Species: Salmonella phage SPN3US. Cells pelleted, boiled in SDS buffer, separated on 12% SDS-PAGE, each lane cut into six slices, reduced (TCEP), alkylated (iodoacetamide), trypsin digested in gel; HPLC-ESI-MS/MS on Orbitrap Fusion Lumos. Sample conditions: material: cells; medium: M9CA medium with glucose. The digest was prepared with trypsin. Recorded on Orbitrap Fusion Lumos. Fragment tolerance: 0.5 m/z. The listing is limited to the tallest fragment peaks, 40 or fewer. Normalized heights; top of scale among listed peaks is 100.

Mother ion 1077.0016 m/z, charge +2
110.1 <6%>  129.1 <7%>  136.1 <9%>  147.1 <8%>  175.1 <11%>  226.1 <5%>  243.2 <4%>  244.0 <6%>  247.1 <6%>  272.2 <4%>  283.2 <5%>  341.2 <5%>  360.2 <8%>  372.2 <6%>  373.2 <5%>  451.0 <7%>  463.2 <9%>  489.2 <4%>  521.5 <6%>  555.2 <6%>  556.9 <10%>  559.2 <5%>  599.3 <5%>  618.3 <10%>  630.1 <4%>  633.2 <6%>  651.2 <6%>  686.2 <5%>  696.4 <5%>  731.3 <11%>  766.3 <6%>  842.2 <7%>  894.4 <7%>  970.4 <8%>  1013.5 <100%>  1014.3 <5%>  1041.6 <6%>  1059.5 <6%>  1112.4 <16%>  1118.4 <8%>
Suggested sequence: (+26)-YGENSHQQAAFYIEENVK 80%
Observed mass: 2151.989 Da
Interpreted peaks: 147.1 = y(1); 360.2 = y(3); 489.2 = y(4); 618.3 = y(5); 731.3 = y(6); 894.4 = y(7); 247.1 = b(2); 842.2 = b(7); 970.4 = b(8); 129.1 = y(1)-H2O; 559.2 = b(5)-H2O; 686.2 = a(6); 1013.5 = a(9); 556.9 = y(9)^2+ or b(10)^2+; 1112.4 = b(10) or y(9); 110.1 = H immonium; 136.1 = Y immonium